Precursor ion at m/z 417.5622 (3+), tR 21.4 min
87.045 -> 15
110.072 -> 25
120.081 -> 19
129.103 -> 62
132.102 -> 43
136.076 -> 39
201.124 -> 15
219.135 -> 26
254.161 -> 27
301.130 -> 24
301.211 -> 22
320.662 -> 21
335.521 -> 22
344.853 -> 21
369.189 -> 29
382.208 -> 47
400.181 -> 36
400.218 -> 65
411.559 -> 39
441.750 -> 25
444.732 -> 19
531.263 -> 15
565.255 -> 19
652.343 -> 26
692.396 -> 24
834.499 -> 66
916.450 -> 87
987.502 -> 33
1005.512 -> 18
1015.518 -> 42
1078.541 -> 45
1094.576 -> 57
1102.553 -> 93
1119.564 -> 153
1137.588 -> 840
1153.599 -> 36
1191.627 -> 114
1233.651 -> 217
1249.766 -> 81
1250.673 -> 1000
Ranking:
- RPDRDRHVSI	secure
Modified residues: none | Molecular formula: C51H87N21O16 | Calculated monoisotopic mass: 1249.6640 Da | Precursor error: +0.6 ppm | Intensity explained: 42% | Bond coverage: 6 of 9 | Protein: Bone morphogenetic protein 1 (BMP1, P13497) | Protein's organism: Homo sapiens | Precursor neutral mass: 1249.665 Da | Residues whose order the peaks leave open: R4-D5, R6-V8
Peak assignments:
1250.673  precursor
1102.553  b9-NH3
916.450  b7-NH3
1094.576  y9
132.102  y1
1015.518  b8-NH3
411.559  precursor-H2O+++
369.189  b3
254.161  b2
219.135  y2
110.072  imm. H
441.750  y7++
320.662  b5++
201.124  y2-H2O

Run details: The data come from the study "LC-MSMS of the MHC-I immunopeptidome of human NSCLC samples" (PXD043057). The sample under study is from Homo sapiens. Frozen tumor tissue homogenized in CHAPS lysis buffer; MHC I complexes immunoprecipitated with W6/32 antibody beads, acid-eluted, peptides desalted on C18 stage tips; label-free nanoLC-MS/MS (C18, positive mode) on Q Exactive HF or Orbitrap Exploris 480. Conditions of this sample: material: lung tumor tissue; clinical group: non-small cell lung carcinoma; extract: MHC class I immunoprecipitation (W6/32), eluted peptides. The spectra come from peptides that were not subjected to protease digestion.